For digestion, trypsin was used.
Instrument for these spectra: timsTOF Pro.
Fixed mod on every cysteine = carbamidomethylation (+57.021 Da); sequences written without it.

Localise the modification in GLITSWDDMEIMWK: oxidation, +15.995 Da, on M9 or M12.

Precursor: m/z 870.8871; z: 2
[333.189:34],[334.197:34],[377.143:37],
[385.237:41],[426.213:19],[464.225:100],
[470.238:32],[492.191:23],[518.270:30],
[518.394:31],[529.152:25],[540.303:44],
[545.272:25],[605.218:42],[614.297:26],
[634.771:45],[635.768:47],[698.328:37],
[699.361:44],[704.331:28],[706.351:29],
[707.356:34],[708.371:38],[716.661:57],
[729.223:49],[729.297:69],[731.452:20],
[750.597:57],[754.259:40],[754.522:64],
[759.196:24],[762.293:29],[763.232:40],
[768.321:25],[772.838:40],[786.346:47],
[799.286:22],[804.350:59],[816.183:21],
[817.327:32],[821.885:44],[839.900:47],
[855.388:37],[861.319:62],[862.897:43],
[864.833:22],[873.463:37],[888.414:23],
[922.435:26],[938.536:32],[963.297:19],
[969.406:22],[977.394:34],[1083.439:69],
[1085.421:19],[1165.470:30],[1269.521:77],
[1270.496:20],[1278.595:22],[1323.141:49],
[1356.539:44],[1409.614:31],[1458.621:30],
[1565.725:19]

The location is M9: GLITSWDDM[+15.9949]EIMWK. Ion(s) y3 at 464.225 and y5 at 706.351: match for M9, no match for M12.

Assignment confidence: 0.99
Fragment ions: 333.189 is y2, 385.237 is b4, 464.225 is y3, 706.351 is y5, 729.297 is y11++, 888.414 is b8, 1083.439 is y8, 1269.521 is y9, 1356.539 is y10